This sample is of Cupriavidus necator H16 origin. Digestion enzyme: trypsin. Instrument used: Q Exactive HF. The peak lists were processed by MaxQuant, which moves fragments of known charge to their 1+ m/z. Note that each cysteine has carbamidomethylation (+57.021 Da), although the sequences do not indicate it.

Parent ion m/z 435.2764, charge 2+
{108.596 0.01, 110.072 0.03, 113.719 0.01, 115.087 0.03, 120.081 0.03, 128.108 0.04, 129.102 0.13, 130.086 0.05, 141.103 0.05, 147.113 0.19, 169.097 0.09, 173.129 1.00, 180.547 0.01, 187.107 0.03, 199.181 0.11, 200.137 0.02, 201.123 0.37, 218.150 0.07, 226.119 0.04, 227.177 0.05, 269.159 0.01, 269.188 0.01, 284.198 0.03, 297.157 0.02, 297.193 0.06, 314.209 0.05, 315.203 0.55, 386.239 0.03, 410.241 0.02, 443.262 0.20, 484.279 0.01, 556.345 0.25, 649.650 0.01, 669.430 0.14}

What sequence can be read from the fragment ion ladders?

The neutral mass calculated from the precursor m/z 435.2764 and charge 2+ is 868.538 Da.

From a start of water plus a proton (19.018), the y ions read from the C-terminal end:
y1 147.113: +128.095 = K
y2 218.150: +71.037 = A
y3 315.203: +97.053 = P
y4 386.239: +71.036 = A
y5 443.262: +57.023 = G
y6 556.345: +113.083 = L/I
y7 669.430: +113.085 = L/I
Beyond the last y ion, up to the whole peptide (MH+): 200.12 = a gap consistent with L/I + S, or T + V

b fragments, read from the N-terminus, starting with one proton (1.007):
b2 201.123: +200.116 = a gap consistent with L/I + S, or T + V
b3 314.209: +113.086 = L/I

What the steps support is {200.116}LLGAPAK; they leave the rest open. L = Leu or Ile.

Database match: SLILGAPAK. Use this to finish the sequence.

- SL: calculated 200.116, observed 200.116
The peptide's calculated mass is 868.538 Da.

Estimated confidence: 0.99
Marked peaks: 129.102: y1-H2O, 130.086: y1-NH3, 141.103: int. AP-CO, 147.113: y1, 169.097: int. AP, 173.129: a2, 199.181: int. LI-CO, 201.123: b2, 218.150: y2, 226.119: int. GAP, 227.177: int. LI, 284.198: int. ILG, 297.157: int. GAPA, 297.193: y3-H2O, 314.209: b3, 315.203: y3, 386.239: y4, 443.262: y5, 556.345: y6, 669.430: y7